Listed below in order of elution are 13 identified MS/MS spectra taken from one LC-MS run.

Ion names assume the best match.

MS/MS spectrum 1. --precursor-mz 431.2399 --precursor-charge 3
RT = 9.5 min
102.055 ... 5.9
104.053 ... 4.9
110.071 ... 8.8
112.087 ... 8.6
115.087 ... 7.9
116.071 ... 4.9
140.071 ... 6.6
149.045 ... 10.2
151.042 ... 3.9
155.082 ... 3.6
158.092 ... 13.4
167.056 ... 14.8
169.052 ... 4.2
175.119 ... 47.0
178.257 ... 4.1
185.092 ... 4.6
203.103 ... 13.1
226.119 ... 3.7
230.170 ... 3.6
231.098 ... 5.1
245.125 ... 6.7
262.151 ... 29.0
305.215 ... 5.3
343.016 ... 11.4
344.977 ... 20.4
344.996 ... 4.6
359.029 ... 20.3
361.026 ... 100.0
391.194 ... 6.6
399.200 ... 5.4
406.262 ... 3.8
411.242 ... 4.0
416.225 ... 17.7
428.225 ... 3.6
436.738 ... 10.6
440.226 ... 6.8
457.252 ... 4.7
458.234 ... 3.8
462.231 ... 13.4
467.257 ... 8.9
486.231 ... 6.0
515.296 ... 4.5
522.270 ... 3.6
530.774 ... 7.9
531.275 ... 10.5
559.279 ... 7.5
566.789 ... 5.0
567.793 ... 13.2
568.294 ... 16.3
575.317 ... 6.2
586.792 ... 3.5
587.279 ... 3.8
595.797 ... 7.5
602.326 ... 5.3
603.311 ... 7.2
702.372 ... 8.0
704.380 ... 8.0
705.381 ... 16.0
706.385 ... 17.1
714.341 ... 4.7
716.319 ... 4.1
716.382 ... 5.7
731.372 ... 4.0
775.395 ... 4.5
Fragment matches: 175.119 (y(1)), 262.151 (y(2)), 416.225 (y(4)), 515.296 (y(5)), 602.326 (y(6)), 436.738 (y(8)^2+), 467.257 (b(6)^2+), 158.092 (y(1)-NH3), 245.125 (y(2)-NH3), 399.200 (y(4)-NH3), 428.225 (y(8)-NH3^2+), 457.252 (internal-RNSV), 112.087 (Imm-R-NH3), 305.215 (whole tag)
Match: (+304.21)-DRNSVGPSR 0.99
Calculated monoisotopic mass: 1290.6965 Da; Precursor error: +1.1 ppm; From protein: DnaJ homolog subfamily B member 4 (Dnajb4, Q9D832)

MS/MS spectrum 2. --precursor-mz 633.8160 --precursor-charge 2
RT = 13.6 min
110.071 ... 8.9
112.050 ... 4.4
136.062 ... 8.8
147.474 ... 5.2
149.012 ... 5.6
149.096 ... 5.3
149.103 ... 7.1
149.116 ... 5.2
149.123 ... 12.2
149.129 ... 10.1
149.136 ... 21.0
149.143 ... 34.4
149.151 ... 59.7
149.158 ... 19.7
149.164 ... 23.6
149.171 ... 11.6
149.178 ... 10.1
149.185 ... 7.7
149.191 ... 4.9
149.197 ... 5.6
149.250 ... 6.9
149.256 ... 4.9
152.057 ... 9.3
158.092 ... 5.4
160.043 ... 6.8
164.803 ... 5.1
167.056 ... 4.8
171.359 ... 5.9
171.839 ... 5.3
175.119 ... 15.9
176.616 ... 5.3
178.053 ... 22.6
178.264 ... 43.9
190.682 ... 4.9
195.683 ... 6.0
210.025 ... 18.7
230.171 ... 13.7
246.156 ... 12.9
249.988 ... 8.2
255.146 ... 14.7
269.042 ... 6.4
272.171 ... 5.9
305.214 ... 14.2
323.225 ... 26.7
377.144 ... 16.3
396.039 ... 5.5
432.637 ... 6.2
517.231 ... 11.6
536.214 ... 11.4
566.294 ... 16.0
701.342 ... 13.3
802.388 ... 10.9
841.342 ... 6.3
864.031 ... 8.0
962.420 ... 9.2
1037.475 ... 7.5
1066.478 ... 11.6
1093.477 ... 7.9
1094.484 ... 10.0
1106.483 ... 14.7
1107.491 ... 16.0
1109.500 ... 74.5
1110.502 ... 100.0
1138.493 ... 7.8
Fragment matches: 175.119 (y(1)), 272.171 (y(2)), 701.342 (y(6)), 802.388 (y(7)), 566.294 (b(2)), 158.092 (y(1)-NH3), 255.146 (y(2)-NH3), 305.214 (whole tag)
Match: (+304.21)-C(+57.02)TPTC(+57.02)APR 0.90
Calculated monoisotopic mass: 1265.6181 Da; Precursor error: -0.5 ppm

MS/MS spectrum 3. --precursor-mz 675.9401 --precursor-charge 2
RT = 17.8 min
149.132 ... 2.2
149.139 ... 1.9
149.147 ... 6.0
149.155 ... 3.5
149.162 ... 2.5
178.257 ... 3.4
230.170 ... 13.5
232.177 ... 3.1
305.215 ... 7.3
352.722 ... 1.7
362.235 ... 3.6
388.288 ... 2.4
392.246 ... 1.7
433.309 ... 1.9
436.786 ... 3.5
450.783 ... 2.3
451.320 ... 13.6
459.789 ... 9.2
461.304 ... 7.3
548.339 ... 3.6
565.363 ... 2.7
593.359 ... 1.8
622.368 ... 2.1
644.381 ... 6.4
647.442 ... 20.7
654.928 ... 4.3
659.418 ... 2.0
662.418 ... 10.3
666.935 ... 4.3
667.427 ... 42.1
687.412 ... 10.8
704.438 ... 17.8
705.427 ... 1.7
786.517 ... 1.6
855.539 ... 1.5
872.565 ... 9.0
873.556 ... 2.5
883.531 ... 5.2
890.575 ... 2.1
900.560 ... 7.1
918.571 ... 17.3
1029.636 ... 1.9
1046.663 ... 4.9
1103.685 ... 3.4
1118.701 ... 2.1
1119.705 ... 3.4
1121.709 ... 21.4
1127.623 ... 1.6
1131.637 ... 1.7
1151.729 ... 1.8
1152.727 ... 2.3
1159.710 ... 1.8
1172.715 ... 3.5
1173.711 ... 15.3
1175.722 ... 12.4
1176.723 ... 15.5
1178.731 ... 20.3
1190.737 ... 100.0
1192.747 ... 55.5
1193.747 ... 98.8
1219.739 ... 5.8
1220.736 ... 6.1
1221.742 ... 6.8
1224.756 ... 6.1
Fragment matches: 451.320 (y(1)), 647.442 (y(3)), 890.575 (y(5)), 362.235 (b(1)), 461.304 (b(2)), 548.339 (b(3)), 704.438 (b(4)), 352.722 (b(4)^2+), 900.560 (b(6)), 450.783 (b(6)^2+), 786.517 (y(4)-NH3), 872.565 (y(5)-H2O), 873.556 (y(5)-NH3), 436.786 (y(5)-H2O^2+), 687.412 (b(4)-NH3), 392.246 (b(5)-H2O^2+), 883.531 (b(6)-NH3), 433.309 (a(2)), 666.935 (prec-H2O^2+), 667.427 (prec-NH3^2+), 305.215 (whole tag)
Match: (+304.21)-GVSRPVK(+304.21) 0.95
Calculated monoisotopic mass: 1349.8640 Da; Precursor error: +1.2 ppm; From protein: phosphopyruvate hydratase (Eno1, B0QZL1)

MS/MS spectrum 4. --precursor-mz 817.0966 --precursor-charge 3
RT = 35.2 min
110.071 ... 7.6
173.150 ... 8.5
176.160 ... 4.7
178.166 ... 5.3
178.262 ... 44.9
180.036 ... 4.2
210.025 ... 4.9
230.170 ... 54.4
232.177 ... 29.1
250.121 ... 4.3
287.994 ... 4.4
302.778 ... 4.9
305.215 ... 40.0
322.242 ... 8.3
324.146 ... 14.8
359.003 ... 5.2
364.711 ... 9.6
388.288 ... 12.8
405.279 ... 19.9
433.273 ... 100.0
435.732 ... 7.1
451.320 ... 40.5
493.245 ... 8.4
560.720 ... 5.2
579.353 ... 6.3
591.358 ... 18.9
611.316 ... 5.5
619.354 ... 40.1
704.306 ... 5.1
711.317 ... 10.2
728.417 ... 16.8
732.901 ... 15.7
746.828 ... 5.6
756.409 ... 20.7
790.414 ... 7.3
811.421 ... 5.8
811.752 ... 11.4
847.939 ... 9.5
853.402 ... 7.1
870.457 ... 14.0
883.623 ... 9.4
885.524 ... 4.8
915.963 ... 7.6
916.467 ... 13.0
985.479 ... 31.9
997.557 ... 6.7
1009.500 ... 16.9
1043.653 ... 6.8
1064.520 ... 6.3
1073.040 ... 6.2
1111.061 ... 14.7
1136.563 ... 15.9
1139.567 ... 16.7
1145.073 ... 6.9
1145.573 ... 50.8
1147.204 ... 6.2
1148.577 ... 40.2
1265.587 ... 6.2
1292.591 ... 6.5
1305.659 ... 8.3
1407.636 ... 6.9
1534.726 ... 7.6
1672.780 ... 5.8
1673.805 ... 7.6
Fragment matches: 451.320 (y(1)), 883.623 (y(2)), 1043.653 (y(3)), 579.353 (y(4)^2+), 732.901 (y(6)^2+), 790.414 (y(7)^2+), 915.963 (y(9)^2+), 433.273 (b(1)), 619.354 (b(2)), 756.409 (b(3)), 870.457 (b(4)), 435.732 (b(4)^2+), 985.479 (b(5)), 493.245 (b(5)^2+), 1292.591 (b(7)), 405.279 (a(1)), 591.358 (a(2)), 728.417 (a(3)), 811.421 (prec-NH3^3+), 324.146 (internal-WH), 110.071 (Imm-H), 305.215 (whole tag), 811.752 (prec-NH3^3+ M+1), 916.467 (y(9)^2+ M+1)
Match: (+304.21)-QWHNDC(+57.02)FNC(+57.02)K(+304.21)K(+304.21) 0.99
Calculated monoisotopic mass: 2448.2612 Da; Precursor error: +2.7 ppm; From protein: Four and a half LIM domains protein 2 (Fhl2, O70433)

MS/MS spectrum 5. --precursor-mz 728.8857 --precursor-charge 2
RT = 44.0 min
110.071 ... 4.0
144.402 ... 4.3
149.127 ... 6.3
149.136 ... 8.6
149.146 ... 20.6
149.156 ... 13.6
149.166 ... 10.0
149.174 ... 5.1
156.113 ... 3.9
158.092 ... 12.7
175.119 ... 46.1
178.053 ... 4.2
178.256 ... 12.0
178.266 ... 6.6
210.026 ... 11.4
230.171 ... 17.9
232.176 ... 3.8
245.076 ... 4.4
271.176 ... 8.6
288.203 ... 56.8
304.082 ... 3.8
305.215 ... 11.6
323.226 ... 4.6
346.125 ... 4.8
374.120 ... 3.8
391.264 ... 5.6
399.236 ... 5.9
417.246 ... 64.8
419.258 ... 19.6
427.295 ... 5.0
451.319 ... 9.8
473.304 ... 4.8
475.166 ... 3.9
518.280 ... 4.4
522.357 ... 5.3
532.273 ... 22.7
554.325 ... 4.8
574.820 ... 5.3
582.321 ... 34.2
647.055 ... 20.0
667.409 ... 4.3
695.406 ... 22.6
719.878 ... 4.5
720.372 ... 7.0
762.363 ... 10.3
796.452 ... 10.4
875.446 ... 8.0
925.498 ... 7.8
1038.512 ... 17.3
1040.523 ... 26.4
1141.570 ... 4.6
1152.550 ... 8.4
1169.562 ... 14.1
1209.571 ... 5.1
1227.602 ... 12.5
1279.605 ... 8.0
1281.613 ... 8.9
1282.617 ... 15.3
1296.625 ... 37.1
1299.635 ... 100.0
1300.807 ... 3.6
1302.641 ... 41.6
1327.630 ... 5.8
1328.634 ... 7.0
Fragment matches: 175.119 (y(1)), 288.203 (y(2)), 417.246 (y(3)), 532.273 (y(4)), 762.363 (y(6)), 875.446 (y(7)), 1038.512 (y(8)), 419.258 (b(1)), 582.321 (b(2)), 695.406 (b(3)), 796.452 (b(4)), 925.498 (b(5)), 1040.523 (b(6)), 1169.562 (b(7)), 158.092 (y(1)-NH3), 271.176 (y(2)-NH3), 399.236 (y(3)-H2O), 391.264 (a(1)), 554.325 (a(2)), 667.409 (a(3)), 1141.570 (a(7)), 719.878 (prec-H2O^2+), 720.372 (prec-NH3^2+), 245.076 (internal-ED), 346.125 (internal-TED), 374.120 (internal-EDE), 475.166 (internal-TEDE), 305.215 (whole tag)
Match: (+304.21)-NYITEDELR 0.99
Calculated monoisotopic mass: 1455.7530 Da; Precursor error: +2.6 ppm; From protein: Alpha-actinin-1 (Actn1, Q7TPR4)

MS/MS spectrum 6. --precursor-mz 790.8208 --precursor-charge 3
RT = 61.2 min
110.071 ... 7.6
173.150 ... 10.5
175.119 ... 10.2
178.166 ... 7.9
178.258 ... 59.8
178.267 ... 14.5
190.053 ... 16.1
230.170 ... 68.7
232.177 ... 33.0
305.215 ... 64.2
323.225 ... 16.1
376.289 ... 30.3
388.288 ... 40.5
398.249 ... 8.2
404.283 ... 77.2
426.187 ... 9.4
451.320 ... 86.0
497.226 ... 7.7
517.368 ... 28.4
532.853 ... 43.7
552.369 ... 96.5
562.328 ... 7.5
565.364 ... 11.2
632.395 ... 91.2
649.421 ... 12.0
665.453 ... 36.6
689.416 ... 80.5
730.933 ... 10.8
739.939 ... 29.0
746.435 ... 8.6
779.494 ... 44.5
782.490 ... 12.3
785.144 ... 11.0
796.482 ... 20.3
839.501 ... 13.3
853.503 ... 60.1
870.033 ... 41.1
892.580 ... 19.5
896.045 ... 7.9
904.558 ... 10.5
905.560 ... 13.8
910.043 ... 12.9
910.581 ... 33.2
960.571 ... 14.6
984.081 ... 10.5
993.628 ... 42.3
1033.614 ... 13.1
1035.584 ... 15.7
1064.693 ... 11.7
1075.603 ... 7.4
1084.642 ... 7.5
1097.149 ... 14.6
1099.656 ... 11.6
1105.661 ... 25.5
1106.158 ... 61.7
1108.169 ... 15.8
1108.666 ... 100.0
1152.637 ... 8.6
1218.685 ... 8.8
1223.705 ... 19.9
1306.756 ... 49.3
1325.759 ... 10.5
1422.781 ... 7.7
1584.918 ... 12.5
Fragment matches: 451.320 (y(1)), 552.369 (y(2)), 665.453 (y(3)), 779.494 (y(4)), 892.580 (y(5)), 993.628 (y(6)), 1306.756 (y(9)), 870.033 (y(10)^2+), 984.081 (y(12)^2+), 404.283 (b(1)), 517.368 (b(2)), 632.395 (b(3)), 1064.693 (b(4)), 532.853 (b(4)^2+), 689.416 (b(7)^2+), 739.939 (b(8)^2+), 796.482 (b(9)^2+), 853.503 (b(10)^2+), 910.043 (b(11)^2+), 960.571 (b(12)^2+), 730.933 (b(8)-H2O^2+), 376.289 (a(1)), 785.144 (prec-NH3^3+), 746.435 (internal-DK(+304.21)PT), 305.215 (whole tag)
Match: (+304.21)-VIDK(+304.21)PTDTLNITK(+304.21) 0.99
Calculated monoisotopic mass: 2369.4351 Da; Precursor error: +2.3 ppm; From protein: Titin (Ttn, A2ASS6)

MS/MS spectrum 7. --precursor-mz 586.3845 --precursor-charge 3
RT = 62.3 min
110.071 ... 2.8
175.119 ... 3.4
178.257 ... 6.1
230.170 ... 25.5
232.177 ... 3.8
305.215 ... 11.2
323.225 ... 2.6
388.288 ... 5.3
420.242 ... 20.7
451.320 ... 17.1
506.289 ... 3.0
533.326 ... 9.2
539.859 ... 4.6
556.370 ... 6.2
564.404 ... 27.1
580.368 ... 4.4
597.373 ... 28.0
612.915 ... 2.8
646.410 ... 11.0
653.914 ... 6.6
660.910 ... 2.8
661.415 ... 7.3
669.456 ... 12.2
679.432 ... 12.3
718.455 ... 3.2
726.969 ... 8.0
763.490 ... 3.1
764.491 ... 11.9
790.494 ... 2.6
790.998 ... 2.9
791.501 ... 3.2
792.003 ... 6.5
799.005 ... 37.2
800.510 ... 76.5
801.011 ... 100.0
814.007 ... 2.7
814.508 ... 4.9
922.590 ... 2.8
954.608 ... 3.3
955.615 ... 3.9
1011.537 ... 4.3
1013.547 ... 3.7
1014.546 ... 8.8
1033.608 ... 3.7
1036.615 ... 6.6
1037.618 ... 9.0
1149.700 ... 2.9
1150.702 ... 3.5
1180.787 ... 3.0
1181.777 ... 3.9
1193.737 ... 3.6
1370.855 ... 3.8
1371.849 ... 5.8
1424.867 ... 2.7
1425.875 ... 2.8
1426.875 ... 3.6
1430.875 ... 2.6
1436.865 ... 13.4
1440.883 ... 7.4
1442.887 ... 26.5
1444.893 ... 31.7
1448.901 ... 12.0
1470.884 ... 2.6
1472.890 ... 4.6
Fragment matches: 451.320 (y(1)), 564.404 (y(2)), 679.432 (y(3)), 556.370 (y(4)^2+), 612.915 (y(5)^2+), 669.456 (y(6)^2+), 420.242 (b(1)), 533.326 (b(2)), 646.410 (b(3)), 539.859 (b(4)^2+), 1193.737 (b(5)), 597.373 (b(5)^2+), 653.914 (b(6)^2+), 661.415 (y(3)-H2O), 305.215 (whole tag)
Match: (+304.21)-DLIK(+304.21)DLK(+304.21) 0.99
Calculated monoisotopic mass: 1756.1280 Da; Precursor error: +2.1 ppm

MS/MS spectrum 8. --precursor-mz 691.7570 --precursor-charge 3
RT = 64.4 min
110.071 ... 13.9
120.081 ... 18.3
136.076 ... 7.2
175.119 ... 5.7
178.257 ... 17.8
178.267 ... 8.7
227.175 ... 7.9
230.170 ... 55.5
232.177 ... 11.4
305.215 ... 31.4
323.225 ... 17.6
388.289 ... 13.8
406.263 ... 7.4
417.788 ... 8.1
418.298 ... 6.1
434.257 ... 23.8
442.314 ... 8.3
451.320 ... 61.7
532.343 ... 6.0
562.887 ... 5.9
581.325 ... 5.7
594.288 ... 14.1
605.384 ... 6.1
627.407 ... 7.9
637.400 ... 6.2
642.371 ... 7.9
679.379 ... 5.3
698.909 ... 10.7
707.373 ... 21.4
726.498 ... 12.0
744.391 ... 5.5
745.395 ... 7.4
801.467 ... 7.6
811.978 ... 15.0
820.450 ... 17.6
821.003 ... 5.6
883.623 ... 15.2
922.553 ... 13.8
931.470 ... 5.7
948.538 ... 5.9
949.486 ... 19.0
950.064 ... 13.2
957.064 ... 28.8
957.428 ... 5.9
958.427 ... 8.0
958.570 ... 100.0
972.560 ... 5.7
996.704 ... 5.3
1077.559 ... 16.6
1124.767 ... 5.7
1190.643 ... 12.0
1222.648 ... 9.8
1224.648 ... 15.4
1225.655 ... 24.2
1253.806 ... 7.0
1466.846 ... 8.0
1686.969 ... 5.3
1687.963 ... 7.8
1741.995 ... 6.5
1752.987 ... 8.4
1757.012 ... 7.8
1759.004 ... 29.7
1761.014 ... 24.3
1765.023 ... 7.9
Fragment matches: 451.320 (y(1)), 883.623 (y(2)), 442.314 (y(2)^2+), 996.704 (y(3)), 1124.767 (y(4)), 562.887 (y(4)^2+), 1253.806 (y(5)), 627.407 (y(5)^2+), 434.257 (b(1)), 594.288 (b(2)), 707.373 (b(3)), 820.450 (b(4)), 1077.559 (b(6)), 1190.643 (b(7)), 811.978 (b(8)^2+), 406.263 (a(1)), 679.379 (a(3)), 305.215 (whole tag)
Match: (+304.21)-EC(+57.02)LLEQIK(+304.21)K(+304.21) 0.99
Calculated monoisotopic mass: 2072.2485 Da; Precursor error: +0.3 ppm

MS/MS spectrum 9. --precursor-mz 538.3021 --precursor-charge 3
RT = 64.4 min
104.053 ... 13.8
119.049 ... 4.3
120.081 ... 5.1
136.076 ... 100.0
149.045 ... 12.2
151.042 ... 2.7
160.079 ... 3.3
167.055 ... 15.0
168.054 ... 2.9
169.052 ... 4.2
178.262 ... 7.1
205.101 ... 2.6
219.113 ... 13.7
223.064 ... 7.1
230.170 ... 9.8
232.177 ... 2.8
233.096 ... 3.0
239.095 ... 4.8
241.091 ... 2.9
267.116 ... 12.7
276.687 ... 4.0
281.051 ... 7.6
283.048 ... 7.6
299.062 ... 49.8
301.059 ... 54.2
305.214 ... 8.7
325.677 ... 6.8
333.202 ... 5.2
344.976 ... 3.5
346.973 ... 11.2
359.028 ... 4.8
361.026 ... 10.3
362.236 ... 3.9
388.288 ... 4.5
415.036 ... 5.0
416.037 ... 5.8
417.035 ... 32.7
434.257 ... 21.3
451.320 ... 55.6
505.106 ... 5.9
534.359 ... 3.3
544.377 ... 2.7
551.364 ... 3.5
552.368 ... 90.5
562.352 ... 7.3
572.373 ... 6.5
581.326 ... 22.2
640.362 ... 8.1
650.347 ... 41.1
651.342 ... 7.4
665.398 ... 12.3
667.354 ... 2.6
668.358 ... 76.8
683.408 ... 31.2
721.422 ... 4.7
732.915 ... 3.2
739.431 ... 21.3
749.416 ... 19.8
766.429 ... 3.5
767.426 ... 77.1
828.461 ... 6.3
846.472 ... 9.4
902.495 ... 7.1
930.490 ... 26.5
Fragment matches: 451.320 (y(1)), 552.368 (y(2)), 276.687 (y(2)^2+), 683.408 (y(3)), 846.472 (y(4)), 434.257 (b(1)), 581.326 (b(2)), 668.358 (b(3)), 767.426 (b(4)), 930.490 (b(5)), 534.359 (y(2)-H2O), 665.398 (y(3)-H2O), 333.202 (y(3)-H2O^2+), 828.461 (y(4)-H2O), 650.347 (b(3)-H2O), 749.416 (b(4)-H2O), 640.362 (a(3)), 739.431 (a(4)), 902.495 (a(5)), 205.101 (internal-MT-CO), 233.096 (internal-MT), 104.053 (Imm-M), 120.081 (Imm-F), 136.076 (Imm-Y), 305.214 (whole tag)
Match: (+304.21)-EFSVYMTK(+304.21) 0.99
Calculated monoisotopic mass: 1611.8828 Da; Precursor error: +1.1 ppm; From protein: Aspartate aminotransferase, mitochondrial (Got2, P05202)

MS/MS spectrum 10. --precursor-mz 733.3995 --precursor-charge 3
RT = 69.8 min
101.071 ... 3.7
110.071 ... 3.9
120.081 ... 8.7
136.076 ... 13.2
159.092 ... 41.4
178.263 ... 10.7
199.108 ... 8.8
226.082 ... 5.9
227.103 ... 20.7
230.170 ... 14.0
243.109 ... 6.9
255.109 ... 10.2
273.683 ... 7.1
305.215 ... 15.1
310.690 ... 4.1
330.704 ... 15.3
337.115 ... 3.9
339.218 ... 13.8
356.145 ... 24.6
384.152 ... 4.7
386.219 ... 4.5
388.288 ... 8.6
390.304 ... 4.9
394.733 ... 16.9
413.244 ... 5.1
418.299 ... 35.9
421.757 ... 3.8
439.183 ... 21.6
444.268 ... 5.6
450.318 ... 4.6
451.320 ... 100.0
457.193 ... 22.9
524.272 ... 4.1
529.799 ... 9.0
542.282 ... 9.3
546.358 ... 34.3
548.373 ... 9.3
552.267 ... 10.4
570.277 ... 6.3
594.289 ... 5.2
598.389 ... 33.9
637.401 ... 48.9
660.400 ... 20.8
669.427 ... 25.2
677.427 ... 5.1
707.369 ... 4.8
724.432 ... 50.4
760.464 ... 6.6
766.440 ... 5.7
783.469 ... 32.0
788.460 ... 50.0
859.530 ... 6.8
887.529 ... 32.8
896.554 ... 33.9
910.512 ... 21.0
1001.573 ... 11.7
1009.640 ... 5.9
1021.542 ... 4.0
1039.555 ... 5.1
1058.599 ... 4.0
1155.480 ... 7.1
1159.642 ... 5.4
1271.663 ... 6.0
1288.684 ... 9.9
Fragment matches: 451.320 (y(1)), 637.401 (y(2)), 724.432 (y(3)), 910.512 (y(4)), 1039.555 (y(5)), 418.299 (b(1)), 546.358 (b(2)), 660.400 (b(3)), 788.460 (b(4)), 887.529 (b(5)), 1001.573 (b(6)), 1058.599 (b(7)), 1159.642 (b(8)), 1288.684 (b(9)), 310.690 (y(2)-NH3^2+), 1021.542 (y(5)-H2O), 1271.663 (b(9)-NH3), 390.304 (a(1)), 760.464 (a(4)), 859.530 (a(5)), 243.109 (internal-QN), 101.071 (Imm-Q), 159.092 (Imm-W), 305.215 (whole tag)
Match: (+304.21)-LQNQVNGTEWSWK(+304.21) 0.99
Calculated monoisotopic mass: 2197.1777 Da; Precursor error: -0.5 ppm; From protein: Exportin-1 (Xpo1, Q6P5F9)

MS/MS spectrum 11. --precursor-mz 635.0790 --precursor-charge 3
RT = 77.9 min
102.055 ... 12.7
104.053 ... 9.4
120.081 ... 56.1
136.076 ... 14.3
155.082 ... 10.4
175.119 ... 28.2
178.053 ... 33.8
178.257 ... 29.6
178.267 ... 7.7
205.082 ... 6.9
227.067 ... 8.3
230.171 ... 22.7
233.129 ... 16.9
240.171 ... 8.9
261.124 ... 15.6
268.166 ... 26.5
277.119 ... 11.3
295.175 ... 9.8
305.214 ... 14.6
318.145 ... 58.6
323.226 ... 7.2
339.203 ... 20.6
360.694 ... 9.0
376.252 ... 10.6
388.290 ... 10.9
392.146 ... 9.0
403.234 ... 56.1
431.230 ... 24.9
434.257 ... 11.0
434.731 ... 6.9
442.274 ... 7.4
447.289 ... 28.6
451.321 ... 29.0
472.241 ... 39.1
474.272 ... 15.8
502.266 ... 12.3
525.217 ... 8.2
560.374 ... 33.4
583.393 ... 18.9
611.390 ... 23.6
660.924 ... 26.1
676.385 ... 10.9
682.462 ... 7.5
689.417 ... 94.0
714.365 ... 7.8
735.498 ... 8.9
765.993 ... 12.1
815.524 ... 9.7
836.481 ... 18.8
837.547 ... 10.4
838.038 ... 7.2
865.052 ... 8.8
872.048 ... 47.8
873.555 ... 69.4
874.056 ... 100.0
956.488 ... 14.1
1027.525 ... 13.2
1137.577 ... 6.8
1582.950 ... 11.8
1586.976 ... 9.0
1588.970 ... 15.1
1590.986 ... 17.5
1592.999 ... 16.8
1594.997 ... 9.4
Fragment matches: 175.119 (y(1)), 583.393 (y(5)), 682.462 (y(6)), 735.498 (y(10)^2+), 434.257 (b(1)), 676.385 (b(3)), 611.390 (b(5)^2+), 660.924 (b(6)^2+), 765.993 (b(8)^2+), 815.524 (b(9)^2+), 102.055 (Imm-E), 305.214 (whole tag)
Match: (+304.21)-ELELK(+304.21)VPLVVR 0.90
Calculated monoisotopic mass: 1902.2163 Da; Precursor error: -0.6 ppm; From protein: Succinate--CoA ligase [GDP-forming] subunit beta, mitochondrial (Suclg2, Q9Z2I8)

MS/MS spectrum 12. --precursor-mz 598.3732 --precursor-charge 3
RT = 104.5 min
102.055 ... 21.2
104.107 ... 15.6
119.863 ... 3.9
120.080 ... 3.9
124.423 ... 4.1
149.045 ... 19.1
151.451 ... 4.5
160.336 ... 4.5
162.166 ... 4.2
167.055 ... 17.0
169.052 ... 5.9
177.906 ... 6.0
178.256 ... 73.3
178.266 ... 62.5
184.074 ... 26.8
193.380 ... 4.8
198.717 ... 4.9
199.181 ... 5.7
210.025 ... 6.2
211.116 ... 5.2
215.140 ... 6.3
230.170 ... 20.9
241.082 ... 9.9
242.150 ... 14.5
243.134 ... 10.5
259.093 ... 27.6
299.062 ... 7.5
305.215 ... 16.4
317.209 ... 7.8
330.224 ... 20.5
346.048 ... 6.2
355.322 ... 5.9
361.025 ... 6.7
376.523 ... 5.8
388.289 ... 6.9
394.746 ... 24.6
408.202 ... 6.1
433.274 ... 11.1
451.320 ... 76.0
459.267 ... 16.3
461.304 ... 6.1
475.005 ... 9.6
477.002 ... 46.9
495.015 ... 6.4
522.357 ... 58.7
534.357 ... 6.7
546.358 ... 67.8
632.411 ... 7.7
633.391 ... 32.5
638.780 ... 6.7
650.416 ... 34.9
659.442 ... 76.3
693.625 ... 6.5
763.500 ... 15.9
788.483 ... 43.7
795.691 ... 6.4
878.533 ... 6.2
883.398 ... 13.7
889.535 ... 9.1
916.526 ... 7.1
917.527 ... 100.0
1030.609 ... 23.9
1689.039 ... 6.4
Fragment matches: 451.320 (y(1)), 522.357 (y(2)), 650.416 (y(3)), 763.500 (y(4)), 433.274 (b(2)), 546.358 (b(3)), 659.442 (b(4)), 788.483 (b(5)), 917.527 (b(6)), 1030.609 (b(7)), 633.391 (y(3)-NH3), 889.535 (a(6)), 215.140 (internal-IE-CO), 241.082 (internal-EE-H2O), 242.150 (internal-LQ), 243.134 (internal-IE), 259.093 (internal-EE), 102.055 (Imm-E), 305.215 (whole tag)
Match: (+304.21)-GALIEELLQAK(+304.21) 0.99
Calculated monoisotopic mass: 1792.0955 Da; Precursor error: +1.2 ppm; From protein: Cingulin-like protein 1 (Cgnl1, Q6AW69)

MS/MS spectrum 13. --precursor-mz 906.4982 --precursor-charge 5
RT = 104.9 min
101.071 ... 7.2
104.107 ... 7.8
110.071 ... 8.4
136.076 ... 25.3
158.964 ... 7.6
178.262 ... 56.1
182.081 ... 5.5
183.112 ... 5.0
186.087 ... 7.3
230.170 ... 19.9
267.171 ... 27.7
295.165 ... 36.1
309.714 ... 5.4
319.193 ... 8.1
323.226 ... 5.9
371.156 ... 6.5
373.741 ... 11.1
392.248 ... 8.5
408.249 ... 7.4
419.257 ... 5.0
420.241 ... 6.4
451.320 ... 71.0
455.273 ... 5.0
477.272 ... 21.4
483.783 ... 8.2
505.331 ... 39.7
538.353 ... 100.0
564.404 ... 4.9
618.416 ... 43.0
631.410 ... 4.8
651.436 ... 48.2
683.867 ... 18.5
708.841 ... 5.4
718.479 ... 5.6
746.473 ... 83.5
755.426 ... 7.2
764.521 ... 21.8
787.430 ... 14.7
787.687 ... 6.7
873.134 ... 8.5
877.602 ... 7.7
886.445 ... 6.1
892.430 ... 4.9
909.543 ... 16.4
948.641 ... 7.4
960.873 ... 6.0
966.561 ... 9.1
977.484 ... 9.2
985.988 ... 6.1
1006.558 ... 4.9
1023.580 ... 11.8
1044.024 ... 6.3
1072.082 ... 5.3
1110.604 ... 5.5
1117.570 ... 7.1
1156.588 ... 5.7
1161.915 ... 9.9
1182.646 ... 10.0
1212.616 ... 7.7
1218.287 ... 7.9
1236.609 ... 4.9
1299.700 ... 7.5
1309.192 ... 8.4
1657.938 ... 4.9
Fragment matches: 451.320 (y(1)), 538.353 (y(2)), 651.436 (y(3)), 764.521 (y(4)), 877.602 (y(5)), 948.641 (y(6)), 392.248 (b(1)), 505.331 (b(2)), 618.416 (b(3)), 746.473 (b(4)), 909.543 (b(5)), 966.561 (b(6)), 1023.580 (b(7)), 1110.604 (b(8)), 1299.700 (b(23)^2+), 1117.570 (b(30)^3+), 1006.558 (b(7)-NH3), 718.479 (a(4)), 186.087 (internal-AN), 101.071 (Imm-Q), 110.071 (Imm-H), 136.076 (Imm-Y)
Match: (+304.21)-SLLQYGGSANAESVQGVTPLHLAAQEGHTEMVALLLSK(+304.21) 0.90
Calculated monoisotopic mass: 4527.4292 Da; Precursor error: +5.6 ppm; From protein: Ankyrin-1 (Ank1, Q02357)

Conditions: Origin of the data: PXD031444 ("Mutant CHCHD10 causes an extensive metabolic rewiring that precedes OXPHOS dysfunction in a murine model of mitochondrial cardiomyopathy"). The biological material was derived from Mus musculus. Sample conditions: material: heart. Proteolysis was carried out with trypsin. Acquired on Orbitrap Fusion Lumos with HCD.